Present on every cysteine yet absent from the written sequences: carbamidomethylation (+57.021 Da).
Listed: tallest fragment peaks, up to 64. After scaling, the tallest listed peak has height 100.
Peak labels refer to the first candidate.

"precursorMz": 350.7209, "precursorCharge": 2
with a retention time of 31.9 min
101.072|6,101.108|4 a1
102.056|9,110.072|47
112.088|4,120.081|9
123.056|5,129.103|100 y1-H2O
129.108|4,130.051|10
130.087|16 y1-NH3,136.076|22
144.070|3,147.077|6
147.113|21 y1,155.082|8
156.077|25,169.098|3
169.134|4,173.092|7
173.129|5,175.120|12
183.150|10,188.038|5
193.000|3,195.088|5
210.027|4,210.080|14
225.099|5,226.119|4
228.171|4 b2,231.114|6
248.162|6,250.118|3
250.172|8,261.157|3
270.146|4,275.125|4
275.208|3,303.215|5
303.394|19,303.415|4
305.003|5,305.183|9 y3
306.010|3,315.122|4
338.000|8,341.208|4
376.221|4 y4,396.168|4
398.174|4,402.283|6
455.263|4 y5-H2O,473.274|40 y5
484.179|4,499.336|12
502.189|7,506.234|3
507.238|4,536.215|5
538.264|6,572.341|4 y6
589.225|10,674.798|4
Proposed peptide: KVPATGK (0.98)
PTMs: none | Formula: C31H57N9O9 | Theoretical neutral mass: 699.4279 Da | Explained intensity: 34% | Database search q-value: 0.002 | From protein: Dihydrolipoamide acetyltransferase component of pyruvate dehydrogenase complex (Dbct, Q9VXY3) | Protein positions: 179-185 | Measured neutral mass: 699.427 Da | Termini: one end was not made by the enzyme | Order not shown by the fragments: T5-G6

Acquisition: Species of origin: Drosophila melanogaster. Peptides were generated by digestion with trypsin. Note that fragmentation was by HCD.